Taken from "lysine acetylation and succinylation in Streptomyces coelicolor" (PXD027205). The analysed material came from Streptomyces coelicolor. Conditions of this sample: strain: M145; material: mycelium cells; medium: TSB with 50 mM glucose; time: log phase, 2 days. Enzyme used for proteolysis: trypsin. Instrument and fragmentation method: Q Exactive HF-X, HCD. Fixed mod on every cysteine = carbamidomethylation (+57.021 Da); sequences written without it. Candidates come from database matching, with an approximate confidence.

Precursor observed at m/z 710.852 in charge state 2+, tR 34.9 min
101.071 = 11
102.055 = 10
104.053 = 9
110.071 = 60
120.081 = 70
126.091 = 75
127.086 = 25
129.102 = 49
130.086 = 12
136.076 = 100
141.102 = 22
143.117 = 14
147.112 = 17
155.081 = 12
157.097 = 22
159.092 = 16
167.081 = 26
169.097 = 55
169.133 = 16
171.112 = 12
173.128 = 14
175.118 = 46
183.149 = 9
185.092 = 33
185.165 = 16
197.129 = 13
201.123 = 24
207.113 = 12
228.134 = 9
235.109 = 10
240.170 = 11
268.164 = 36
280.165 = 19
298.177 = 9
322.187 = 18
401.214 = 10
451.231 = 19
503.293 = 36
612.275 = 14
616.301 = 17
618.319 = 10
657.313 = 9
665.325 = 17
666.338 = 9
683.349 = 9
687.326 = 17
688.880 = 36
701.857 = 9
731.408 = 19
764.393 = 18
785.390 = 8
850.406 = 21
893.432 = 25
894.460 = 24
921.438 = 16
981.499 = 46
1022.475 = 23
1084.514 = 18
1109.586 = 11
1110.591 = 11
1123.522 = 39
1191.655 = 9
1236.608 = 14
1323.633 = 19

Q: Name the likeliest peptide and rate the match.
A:
  PSLTEEVVDEFR (99%)

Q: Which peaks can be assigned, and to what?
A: imm. F 120.08 | y1 175.12 | y9 1123.52 | b2 185.09 | b2-H2O 167.08 | y7 893.43 | y8 1022.48 | a2 157.10 | b3-H2O 280.17 | y3 451.23 | y11 1323.63 | y2 322.19 | y6 764.39 | y5 665.33 | y10 1236.61 | imm. E 102.06 | b3 298.18 | b6 657.31